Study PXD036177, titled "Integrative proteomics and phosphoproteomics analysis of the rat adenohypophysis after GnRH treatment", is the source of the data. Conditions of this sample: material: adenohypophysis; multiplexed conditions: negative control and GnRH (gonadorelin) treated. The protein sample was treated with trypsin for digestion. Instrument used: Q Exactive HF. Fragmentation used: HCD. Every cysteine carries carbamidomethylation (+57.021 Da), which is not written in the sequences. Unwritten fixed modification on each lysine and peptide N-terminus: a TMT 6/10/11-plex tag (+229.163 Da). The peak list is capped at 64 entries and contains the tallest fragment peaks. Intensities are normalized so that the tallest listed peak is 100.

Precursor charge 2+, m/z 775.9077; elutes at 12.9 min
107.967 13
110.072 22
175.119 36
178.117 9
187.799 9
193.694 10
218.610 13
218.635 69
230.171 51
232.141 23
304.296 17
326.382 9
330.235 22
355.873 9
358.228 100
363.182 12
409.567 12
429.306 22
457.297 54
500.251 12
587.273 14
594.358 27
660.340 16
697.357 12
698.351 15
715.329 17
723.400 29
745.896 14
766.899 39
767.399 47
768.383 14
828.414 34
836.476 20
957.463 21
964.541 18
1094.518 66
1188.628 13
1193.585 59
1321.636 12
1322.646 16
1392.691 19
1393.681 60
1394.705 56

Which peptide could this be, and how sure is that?
QVHEIQSHMGR
Match probability: 99%

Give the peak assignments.
y1 at 175.119, y2 at 232.141, y3 at 363.182, y5 at 587.273, y6 at 715.329, y7 at 828.414, y8 at 957.463, y9 at 1094.518, y10 at 1193.585, b1 at 358.228, b2 at 457.297, b3 at 594.358, b4 at 723.400, b5 at 836.476, b6 at 964.541, b8 at 1188.628, b9^2+ at 660.340, a1 at 330.235, a2 at 429.306, precursor-H2O^2+ at 766.899, precursor-NH3^2+ at 767.399, imm. H at 110.072, whole tag at 230.171

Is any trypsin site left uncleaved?
No site was missed.

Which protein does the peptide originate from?
Golgi SNAP receptor complex member 2 (Gosr2, O35165), residues 11 to 21.